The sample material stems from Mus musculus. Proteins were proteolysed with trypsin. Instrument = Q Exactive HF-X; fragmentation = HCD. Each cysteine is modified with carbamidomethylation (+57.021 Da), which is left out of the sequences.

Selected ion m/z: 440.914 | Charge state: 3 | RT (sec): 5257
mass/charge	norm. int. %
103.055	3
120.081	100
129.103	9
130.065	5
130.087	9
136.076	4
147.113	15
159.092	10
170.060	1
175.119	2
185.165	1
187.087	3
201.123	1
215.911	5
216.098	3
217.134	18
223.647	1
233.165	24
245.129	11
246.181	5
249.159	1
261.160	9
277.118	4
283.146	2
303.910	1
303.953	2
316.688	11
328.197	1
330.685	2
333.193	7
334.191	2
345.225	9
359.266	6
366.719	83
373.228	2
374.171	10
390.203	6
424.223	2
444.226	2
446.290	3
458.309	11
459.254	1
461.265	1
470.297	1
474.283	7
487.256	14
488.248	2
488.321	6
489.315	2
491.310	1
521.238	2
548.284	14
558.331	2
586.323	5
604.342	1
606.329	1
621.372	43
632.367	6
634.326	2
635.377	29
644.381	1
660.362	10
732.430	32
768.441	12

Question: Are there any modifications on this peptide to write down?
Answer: No, none.

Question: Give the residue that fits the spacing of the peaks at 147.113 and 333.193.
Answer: Observed difference: 186.080. Matching residue: tryptophan (W). Residue mass: 186.079.

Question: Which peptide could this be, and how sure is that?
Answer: LRGFWLSQWK
Reliability: 0.99

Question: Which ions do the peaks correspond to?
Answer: y1 +K = 147.113, y2 +W = 333.193, y4 +SQ = 548.284, y6++ +WL = 424.223, b4 = 474.283, b5 +W = 660.362, b5++ = 330.685, y1-H2O = 129.103, y1-NH3 = 130.087, y3-NH3 = 444.226, a4 = 446.290, a5 = 632.367, imm F = 120.081, imm W = 159.092
Another precursor seems to contribute: FPFELVK [z=2] - b2 = 245.129, y2 = 246.181, y3 = 359.266, b4 = 521.238, b5 = 634.326, y5 = 635.377, y6 = 732.430